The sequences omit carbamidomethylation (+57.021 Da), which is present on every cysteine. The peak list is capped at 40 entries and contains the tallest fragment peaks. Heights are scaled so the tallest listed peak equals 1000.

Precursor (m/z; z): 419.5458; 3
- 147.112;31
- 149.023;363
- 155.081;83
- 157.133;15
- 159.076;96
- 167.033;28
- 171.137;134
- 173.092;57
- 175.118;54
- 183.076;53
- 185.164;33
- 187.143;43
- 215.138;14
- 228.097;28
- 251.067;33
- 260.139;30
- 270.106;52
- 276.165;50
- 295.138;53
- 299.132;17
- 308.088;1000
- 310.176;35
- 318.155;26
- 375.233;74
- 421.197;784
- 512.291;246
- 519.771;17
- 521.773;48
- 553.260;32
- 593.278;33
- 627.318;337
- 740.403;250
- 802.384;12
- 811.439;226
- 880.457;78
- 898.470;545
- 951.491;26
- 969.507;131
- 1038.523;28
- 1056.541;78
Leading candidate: EASASALDHVTR - high, 99%
Precursor error: -0.1 ppm
Explained intensity: 45%
Backbone bonds with an ion: 10 of 11
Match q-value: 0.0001
Residues the ladder does not order: E1-A2
Ion assignments: 159.08 [internal AS], 173.09 [a2], 175.12 [y1], 183.08 [b2-H2O], 270.11 [b3-H2O], 276.17 [y2], 375.23 [y3], 512.29 [y4], 519.77 [y10-H2O²⁺], 627.32 [y5], 740.40 [y6], 811.44 [y7], 880.46 [y8-H2O], 898.47 [y8], 951.49 [y9-H2O], 969.51 [y9], 1038.52 [y10-H2O], 1056.54 [y10]

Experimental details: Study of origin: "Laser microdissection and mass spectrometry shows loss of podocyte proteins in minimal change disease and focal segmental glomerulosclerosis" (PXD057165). The sample under study is from Homo sapiens. The sample: material: kidney glomeruli (laser-microdissected, FFPE biopsy); clinical group: control (time zero kidney transplant). Proteolytic enzyme: trypsin. Instrument for these spectra: Q Exactive.